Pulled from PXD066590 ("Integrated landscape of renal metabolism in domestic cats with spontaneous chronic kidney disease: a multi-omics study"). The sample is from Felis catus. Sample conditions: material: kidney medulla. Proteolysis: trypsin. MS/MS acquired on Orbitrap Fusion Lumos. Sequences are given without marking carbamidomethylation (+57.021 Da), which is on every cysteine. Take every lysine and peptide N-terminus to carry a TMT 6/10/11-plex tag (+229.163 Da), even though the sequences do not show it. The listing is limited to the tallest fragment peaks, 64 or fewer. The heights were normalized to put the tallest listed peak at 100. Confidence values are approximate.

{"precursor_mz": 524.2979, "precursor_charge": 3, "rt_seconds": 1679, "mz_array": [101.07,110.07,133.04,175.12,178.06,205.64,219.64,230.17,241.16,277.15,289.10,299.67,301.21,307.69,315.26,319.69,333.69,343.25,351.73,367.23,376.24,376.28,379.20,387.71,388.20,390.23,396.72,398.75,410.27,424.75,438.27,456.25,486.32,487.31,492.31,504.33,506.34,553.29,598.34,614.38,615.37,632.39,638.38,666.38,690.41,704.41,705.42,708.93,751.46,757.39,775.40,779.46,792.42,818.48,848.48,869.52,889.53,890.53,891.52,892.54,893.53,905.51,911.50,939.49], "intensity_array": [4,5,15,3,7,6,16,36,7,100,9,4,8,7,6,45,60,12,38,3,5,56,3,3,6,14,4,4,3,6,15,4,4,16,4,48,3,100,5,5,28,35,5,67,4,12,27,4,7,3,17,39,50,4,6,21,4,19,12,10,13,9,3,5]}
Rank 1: AHDLLCQQK - secure, 99%
Modified residues: only the fixed ones
Molecular formula: C62[13C]8H117N17[15N]2O19S
Share of listed intensity explained: 72%
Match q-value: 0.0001
Protein: 5'-nucleotidase (NT5C3A, A0ABI8A2J0)
Protein positions: 160-168
Species: Felis catus
Neutral mass: 1569.872 Da
What each peak is: 376.28 y1; 504.33 y2; 632.39 y3; 792.42 y4; 396.72 y4^2; 905.51 y5; 301.21 b1; 438.27 b2; 219.64 b2^2; 553.29 b3; 277.15 b3^2; 666.38 b4; 333.69 b4^2; 779.46 b5; 390.23 b5^2; 939.49 b6; 486.32 y2-H2O; 487.31 y2-NH3; 614.38 y3-H2O; 615.37 y3-NH3; 775.40 y4-NH3; 388.20 y4-NH3^2; 410.27 a2; 638.38 a4; 751.46 a5; 911.50 a6; 289.10 internal CQ; 101.07 Imm-Q; 110.07 Imm-H; 133.04 Imm-C(cam); 230.17 tag ion